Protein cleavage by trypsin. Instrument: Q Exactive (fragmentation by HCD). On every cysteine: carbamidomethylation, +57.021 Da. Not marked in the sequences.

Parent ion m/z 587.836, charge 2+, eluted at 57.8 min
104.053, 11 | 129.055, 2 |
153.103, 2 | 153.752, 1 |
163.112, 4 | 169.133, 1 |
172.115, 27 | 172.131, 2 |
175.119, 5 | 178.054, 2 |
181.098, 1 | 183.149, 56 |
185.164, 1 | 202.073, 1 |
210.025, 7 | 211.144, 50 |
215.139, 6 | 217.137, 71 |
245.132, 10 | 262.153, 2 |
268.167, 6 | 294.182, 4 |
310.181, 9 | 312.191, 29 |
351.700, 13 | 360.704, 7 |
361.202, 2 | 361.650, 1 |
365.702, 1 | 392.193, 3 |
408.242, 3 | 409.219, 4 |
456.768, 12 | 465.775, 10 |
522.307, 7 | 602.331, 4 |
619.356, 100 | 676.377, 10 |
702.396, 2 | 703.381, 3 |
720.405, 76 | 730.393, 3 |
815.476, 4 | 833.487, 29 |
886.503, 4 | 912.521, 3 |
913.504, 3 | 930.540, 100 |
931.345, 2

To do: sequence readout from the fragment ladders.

At charge 2+, a precursor m/z of 587.836 gives a neutral mass of 1173.657 Da.

y series, reading in from the C-terminus, initial value water plus a proton (19.018):
y1 175.119: +156.101 = R
y2 262.153: +87.034 = S
y3 409.219: +147.066 = F
y4 522.307: +113.088 = L/I
y5 619.356: +97.049 = P
y6 720.405: +101.049 = T
y7 833.487: +113.082 = L/I
y8 930.540: +97.053 = P
From the last y ion to the whole peptide (MH+): 244.12 = a gap (could be F + P, or L/I + M, in either order)

Partial sequence: [gap 244.12]PLTPLFSR. Mass does not tell L from I, so L stands for either.

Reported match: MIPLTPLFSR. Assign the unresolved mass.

- MI: calculated 244.125, observed 244.12
The peptide's calculated mass is 1173.658 Da.

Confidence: high
Annotation: 104.053 (imm(M)), 175.119 (y1), 183.149 (internal-IP-28), 211.144 (internal-IP), 215.139 (internal-LT), 217.137 (a2), 245.132 (b2), 262.153 (y2), 294.182 (internal-PLT-18), 310.181 (y5(2+)), 312.191 (internal-PLT), 351.700 (y6-18(2+)), 360.704 (y6(2+)), 392.193 (y3-17), 408.242 (y7-18(2+)), 409.219 (y3), 456.768 (y8-18(2+)), 465.775 (y8(2+)), 522.307 (y4), 602.331 (y5-17), 619.356 (y5), 702.396 (y6-18), 703.381 (y6-17), 720.405 (y6), 815.476 (y7-18), 833.487 (y7), 912.521 (y8-18), 930.540 (y8)